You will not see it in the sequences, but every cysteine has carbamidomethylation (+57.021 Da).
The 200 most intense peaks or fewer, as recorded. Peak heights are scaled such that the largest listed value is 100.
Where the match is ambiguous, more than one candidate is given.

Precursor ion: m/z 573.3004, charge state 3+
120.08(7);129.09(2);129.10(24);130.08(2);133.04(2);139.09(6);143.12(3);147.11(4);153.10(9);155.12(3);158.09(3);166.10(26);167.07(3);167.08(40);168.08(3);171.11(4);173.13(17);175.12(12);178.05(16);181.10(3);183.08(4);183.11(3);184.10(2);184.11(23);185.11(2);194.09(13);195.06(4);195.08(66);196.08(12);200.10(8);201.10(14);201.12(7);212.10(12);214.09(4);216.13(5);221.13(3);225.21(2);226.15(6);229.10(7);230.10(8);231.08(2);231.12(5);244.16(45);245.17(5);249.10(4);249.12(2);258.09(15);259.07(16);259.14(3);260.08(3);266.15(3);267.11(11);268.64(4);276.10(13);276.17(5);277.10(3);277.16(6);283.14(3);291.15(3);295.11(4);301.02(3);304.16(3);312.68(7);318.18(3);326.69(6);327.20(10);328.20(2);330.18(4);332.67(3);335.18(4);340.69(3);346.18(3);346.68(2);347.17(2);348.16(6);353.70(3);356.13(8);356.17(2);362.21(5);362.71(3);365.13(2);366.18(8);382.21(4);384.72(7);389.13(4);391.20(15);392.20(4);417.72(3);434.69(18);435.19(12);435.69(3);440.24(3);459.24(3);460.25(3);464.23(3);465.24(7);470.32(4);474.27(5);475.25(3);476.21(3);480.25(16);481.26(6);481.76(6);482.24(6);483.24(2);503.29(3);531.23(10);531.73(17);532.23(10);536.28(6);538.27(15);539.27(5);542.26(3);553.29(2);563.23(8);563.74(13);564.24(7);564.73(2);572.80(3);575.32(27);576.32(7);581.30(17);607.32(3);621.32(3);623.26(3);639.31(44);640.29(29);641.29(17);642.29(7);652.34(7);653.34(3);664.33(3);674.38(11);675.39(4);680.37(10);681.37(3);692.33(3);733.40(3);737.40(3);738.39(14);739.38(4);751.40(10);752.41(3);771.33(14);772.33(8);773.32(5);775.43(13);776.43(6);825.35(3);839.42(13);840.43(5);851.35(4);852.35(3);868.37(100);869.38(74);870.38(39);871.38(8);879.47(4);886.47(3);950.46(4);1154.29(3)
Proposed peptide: SKHEVVAQTVTFM(+15.99)PK (prob. 99%)
Modified residues: oxidation on M13; Precursor error: -4.4 ppm; Explained intensity: 27%; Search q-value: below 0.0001; From protein: Single-stranded DNA-binding protein (ssb, A0A0K2G806)
Assignments: 120.08 = imm(F) | 129.10 = y1-H2O | 130.08 = y1-NH3 | 147.11 = y1 | 216.13 = b2 | 226.15 = y2-H2O | 244.16 = y2 | 245.17 = y2 isotope | 291.15 = b5++ | 327.20 = y3-CH4SO | 328.20 = y3-CH4SO isotope | 335.18 = b3-H2O | 340.69 = b6++ | 348.16 = int HEV-H2O | 366.18 = int HEV | 391.20 = y3 | 392.20 = y3 isotope | 440.24 = b8++ | 465.24 = int HEVV | 474.27 = y4-CH4SO | 481.76 = b9-H2O++ | 538.27 = y4 | 539.27 = y4 isotope | 575.32 = y5-CH4SO | 576.32 = y5-CH4SO isotope | 581.30 = b5 | 639.31 = y5 | 674.38 = y6-CH4SO | 675.39 = y6-CH4SO isotope | 680.37 = b6 | 681.37 = b6 isotope | 733.40 = b7-H2O | 738.39 = y6 | 739.38 = y6 isotope | 751.40 = b7 | 775.43 = y7-CH4SO | 776.43 = y7-CH4SO isotope | 839.42 = y7 | 950.46 = y8-NH3
Probable second peptide in the scan: QM(+15.99)PMCGFTR [z=2] - 175.12 = y1 | 276.10 = b2 | 276.17 = y2 | 480.25 = y4 | 640.29 = y5 | 771.33 = y6 | 868.37 = y7

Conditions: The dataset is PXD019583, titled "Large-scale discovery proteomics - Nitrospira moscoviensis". The specimen is from Nitrospira moscoviensis. Recorded for this sample: run type: fraction series; strain: M-1; genome: NZ_CP011801.1; material: cells; medium: NOB mineral salts medium with nitrite; setting: membrane bioreactor, steady state; extract: soluble protein fraction, high pH reversed-phase fractionated; fraction: high pH fraction 6. For digestion, trypsin was used. Measurements were performed with Q Exactive as the instrument.